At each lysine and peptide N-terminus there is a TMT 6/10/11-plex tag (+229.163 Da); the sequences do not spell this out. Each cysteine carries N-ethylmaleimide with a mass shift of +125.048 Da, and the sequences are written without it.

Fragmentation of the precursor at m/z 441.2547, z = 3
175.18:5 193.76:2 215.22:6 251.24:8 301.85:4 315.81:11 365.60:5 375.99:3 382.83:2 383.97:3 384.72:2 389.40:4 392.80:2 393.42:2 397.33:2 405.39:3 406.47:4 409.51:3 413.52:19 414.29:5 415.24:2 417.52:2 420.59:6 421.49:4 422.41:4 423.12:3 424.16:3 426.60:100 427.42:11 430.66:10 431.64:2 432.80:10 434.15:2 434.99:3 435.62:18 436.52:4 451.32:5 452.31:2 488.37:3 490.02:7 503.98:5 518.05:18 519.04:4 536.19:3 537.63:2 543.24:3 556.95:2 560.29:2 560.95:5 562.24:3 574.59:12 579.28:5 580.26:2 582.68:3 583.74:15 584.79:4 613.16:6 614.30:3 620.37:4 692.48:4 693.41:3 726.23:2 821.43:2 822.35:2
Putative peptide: RDELQYLR (99%)
Mods: only the fixed ones
Calculated monoisotopic mass: 1320.7353 Da
Protein: Sorting nexin-14 (Snx14, Q8BHY8)
Protein positions: 265-272
Observed mass: 1320.742 Da
Order not shown by the fragments: R1-D2
Fragment annotation: y1 175.18, y3 451.32, y4 579.28, y5 692.48, y6 821.43, b2++ 251.24, b3++ 315.81, b6++ 518.05, b7++ 574.59, parent-H2O+++ 435.62, y4 isotope 580.26

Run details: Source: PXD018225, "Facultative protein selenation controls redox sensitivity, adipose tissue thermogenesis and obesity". Sample species: Mus musculus. The proteins were cleaved with trypsin. Spectra from LTQ Orbitrap Velos, fragmentation method CID. Fragment tolerance: 0.5 m/z.